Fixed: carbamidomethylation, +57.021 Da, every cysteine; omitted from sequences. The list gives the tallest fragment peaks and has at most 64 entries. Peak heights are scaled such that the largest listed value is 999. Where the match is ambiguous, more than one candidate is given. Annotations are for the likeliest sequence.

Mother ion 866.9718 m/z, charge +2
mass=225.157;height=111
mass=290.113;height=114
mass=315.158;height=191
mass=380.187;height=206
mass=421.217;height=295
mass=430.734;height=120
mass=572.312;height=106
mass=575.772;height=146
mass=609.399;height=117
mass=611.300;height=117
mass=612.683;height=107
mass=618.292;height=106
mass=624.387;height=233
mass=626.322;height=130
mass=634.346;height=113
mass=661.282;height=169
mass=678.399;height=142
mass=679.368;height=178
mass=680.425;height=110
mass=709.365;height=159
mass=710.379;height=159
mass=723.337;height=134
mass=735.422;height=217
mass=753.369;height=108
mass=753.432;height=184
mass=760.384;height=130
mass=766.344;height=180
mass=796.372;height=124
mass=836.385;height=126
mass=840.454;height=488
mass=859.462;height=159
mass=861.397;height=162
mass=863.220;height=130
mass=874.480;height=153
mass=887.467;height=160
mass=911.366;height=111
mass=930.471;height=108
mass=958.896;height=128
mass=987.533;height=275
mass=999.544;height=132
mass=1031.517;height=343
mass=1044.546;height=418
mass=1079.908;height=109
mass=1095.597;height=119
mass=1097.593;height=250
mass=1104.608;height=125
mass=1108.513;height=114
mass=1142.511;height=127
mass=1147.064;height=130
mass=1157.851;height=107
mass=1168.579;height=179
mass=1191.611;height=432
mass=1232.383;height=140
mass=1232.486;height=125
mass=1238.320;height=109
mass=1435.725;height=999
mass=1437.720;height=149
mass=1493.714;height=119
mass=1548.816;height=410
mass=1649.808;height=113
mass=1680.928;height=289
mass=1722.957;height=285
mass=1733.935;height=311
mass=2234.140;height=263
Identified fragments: 624.387 y6, 753.432 y7, 840.454 y8, 987.533 y9, 1044.546 y10, 1191.611 y11, 1435.725 y13, 1548.816 y14, 735.422 y7-H2O, 709.365 y13-H2O++
Peptide: LALPFFGFSEPLAAPR
Certainty: very high
Modified residues: none; Elemental formula: C85H125N19O20; Calculated mass: 1731.9348 Da; Bond coverage: 8 of 15; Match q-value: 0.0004; Species: Mus musculus; Observed mass: 1731.929 Da; Specificity: one end was not made by the enzyme; Order taken from the database: L1-A2, P4-F5, P11-R16

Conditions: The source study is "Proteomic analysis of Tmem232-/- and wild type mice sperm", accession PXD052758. The biological material was derived from Mus musculus. Experimental condition: material: sperm from caudal epididymis; time: 8 weeks old; multiplexed genotypes: Tmem232 knockout and wild type. Digest: trypsin. Tandem mass spectra were obtained on timsTOF Pro. Peaks come from MaxQuant's processed lists, in which most multiply charged fragments are given as 1+.